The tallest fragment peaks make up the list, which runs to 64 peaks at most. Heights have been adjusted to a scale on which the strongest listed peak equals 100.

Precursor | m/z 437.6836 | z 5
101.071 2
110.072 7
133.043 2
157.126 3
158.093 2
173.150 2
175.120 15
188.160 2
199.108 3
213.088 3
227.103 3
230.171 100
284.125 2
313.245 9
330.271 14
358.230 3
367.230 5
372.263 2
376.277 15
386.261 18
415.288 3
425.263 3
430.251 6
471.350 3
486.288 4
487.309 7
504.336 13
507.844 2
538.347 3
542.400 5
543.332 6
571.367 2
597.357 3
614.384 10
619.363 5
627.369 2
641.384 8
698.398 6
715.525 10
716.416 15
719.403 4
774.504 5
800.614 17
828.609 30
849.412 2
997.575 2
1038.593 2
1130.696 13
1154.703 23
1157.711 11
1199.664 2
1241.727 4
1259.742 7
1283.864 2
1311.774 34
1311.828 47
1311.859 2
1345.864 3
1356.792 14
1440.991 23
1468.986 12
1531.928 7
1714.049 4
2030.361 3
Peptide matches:
- IK[TMT6plex]K[TMT6plex]PEGK[TMT6plex]PDQK[TMT6plex] (prob. 99%)
Modified residues: a TMT 6/10/11-plex tag on K2, a TMT 6/10/11-plex tag on K3, a TMT 6/10/11-plex tag on K7 and a TMT 6/10/11-plex tag on K11 | Error: +0.1 ppm | Share of listed intensity explained: 49% | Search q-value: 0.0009 | Protein's organism: Homo sapiens | Neutral mass: 2183.382 Da | Stretches of unproven order: I1-K2, G6-K7
Annotated peaks:
101.071 2 immonium Q
110.072 7 ?
133.043 2 ?
157.126 3 ?
158.093 2 ?
173.150 2 ?
175.120 15 ?
188.160 2 ?
199.108 3 ?
213.088 3 ?
227.103 3 ?
230.171 100 tag ion
284.125 2 PEG internal
313.245 9 ?
330.271 14 ?
358.230 3 ?
367.230 5 ?
372.263 2 ?
376.277 15 y1+
386.261 18 ?
415.288 3 ?
425.263 3 ?
430.251 6 ?
471.350 3 b2+
486.288 4 ?
487.309 7 y2-NH3+
504.336 13 y2+
507.844 2 ?
538.347 3 ?
542.400 5 ?
543.332 6 ?
571.367 2 ?
597.357 3 ?
614.384 10 ?
619.363 5 y3+
627.369 2 GK[TMT6plex]PD internal
641.384 8 K[TMT6plex]PEG internal
698.398 6 ?
715.525 10 ?
716.416 15 y4+
719.403 4 ?
774.504 5 ?
800.614 17 a3+
828.609 30 b3+
849.412 2 ?
997.575 2 ?
1038.593 2 ?
1130.696 13 y6+
1154.703 23 ?
1157.711 11 ?
1199.664 2 ?
1241.727 4 y7-H2O+
1259.742 7 y7+
1283.864 2 ?
1311.774 34 ?
1311.828 47 ?
1311.859 2 ?
1345.864 3 ?
1356.792 14 y8+
1440.991 23 a7+
1468.986 12 b7+
1531.928 7 ?
1714.049 4 y9+
2030.361 3 ?

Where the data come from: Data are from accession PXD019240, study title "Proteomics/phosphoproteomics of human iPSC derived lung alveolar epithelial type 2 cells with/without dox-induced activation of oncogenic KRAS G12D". Sample: Homo sapiens. Conditions of this sample: strain: iPSC line with NKX2-1 GFP and SFTPC tdTomato reporters; material: iPSC-derived alveolar epithelial type 2 cells; genotype: doxycycline-inducible KRAS G12D in AAVS1; extract: whole proteome; tmt mix: doxycycline vs vehicle. For digestion, trypsin was used. The measurements were made on Q Exactive HF-X. Charge deconvolution was applied to those fragments whose charge was readable.